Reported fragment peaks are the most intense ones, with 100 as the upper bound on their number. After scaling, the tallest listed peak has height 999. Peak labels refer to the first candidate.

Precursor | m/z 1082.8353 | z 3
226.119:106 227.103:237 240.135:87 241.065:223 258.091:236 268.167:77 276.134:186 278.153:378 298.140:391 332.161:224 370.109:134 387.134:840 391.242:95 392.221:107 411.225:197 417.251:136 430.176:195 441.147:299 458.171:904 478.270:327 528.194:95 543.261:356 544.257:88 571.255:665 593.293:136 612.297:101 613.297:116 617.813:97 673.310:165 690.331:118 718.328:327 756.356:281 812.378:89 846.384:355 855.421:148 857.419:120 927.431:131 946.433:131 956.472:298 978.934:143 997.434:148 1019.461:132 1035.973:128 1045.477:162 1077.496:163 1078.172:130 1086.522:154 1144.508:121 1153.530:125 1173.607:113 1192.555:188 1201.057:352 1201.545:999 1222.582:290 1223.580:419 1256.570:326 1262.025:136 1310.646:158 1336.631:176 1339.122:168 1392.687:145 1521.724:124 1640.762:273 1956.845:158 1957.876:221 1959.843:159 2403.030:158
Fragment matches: {"y2 +MK": 278.15, "y3 +I": 391.24, "y4 +S": 478.27, "y5 +N[Deamidated]": 593.29, "y6 +Y": 756.36, "y7 +V": 855.42, "y8 +T": 956.47, "y9²⁺ +E": 543.26, "y10 +H": 1222.58, "y12 +GI": 1392.69, "y17": 1956.85, "y17²⁺": 978.93, "y21²⁺": 1201.06, "b2 +C[Carbamidomethyl]P": 258.09, "b3 +E": 387.13, "b4 +A": 458.17, "b5 +L": 571.26, "b6 +F": 718.33, "b7 +Q": 846.38, "y21-NH3²⁺": 1192.56, "y22-NH3²⁺": 1256.57, "a4": 430.18, "a6": 690.33, "int(QP)": 226.12, "int(PE)": 227.10, "int(FQ)": 276.13, "int(PEA)": 298.14, "int(PSF)": 332.16, "int(PEAL)": 411.23, "y10+i": 1223.58}
Possible sequences:
* C[Carbamidomethyl]PEALFQPSFLGMESC[Carbamidomethyl]GIHETVYN[Deamidated]SIMK [99%]
Modifications: carbamidomethylation on C1, carbamidomethylation on C16 and deamidation on N24 | Precursor mass error: +9.2 ppm | Explained intensity: 59% | Measured neutral mass: 3245.484 Da

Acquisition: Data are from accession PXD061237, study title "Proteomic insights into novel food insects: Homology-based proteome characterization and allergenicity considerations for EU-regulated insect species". Experimental condition: material: dried whole insect powder. For digestion, trypsin was used. Data acquired on Q Exactive HF.